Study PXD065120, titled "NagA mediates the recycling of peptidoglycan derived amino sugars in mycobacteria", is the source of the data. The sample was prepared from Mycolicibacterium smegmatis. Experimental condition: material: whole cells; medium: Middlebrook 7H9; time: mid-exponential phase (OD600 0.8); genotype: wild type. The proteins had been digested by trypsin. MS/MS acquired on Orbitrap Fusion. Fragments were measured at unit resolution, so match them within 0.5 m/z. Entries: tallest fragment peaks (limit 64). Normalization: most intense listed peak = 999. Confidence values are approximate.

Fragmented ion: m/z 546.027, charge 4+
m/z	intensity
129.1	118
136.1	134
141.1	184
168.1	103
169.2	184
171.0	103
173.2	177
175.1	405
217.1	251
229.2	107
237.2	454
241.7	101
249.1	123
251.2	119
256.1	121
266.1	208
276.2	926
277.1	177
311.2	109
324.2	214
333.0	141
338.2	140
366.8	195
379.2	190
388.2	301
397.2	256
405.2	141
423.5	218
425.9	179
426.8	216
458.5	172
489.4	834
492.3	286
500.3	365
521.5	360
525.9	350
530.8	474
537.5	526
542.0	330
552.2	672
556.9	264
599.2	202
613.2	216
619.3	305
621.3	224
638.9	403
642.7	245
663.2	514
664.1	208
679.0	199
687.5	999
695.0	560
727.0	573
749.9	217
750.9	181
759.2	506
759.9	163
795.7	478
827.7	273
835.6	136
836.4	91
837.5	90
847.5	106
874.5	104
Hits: {"QGAASIHQFEIM(+15.99)PRPPETR": "99%"}
PTMs: oxidation on M12; Molecular formula: C94H149N29O29S; Calculated mass: 2180.0797 Da; Share of listed intensity explained: 29%; Bonds covered: 10 of 18; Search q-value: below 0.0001; Organism: Mycolicibacterium smegmatis; Observed mass: 2180.079 Da
Annotated peaks: b_2-H2O (168.1), b_2-NH3 (169.2), y_1 (175.1), a_3 (229.2), y_2 (276.2), b_4-NH3 (311.2), b_8++ or b_5-H2O (397.2), y_3 (405.2), y_7++ (426.8), y_13+++ (552.2), y_9++ (556.9), y_5 (599.2), y_10++ (621.3), y_11++ (695.0), y_12++ (759.2), y_13++ (827.7)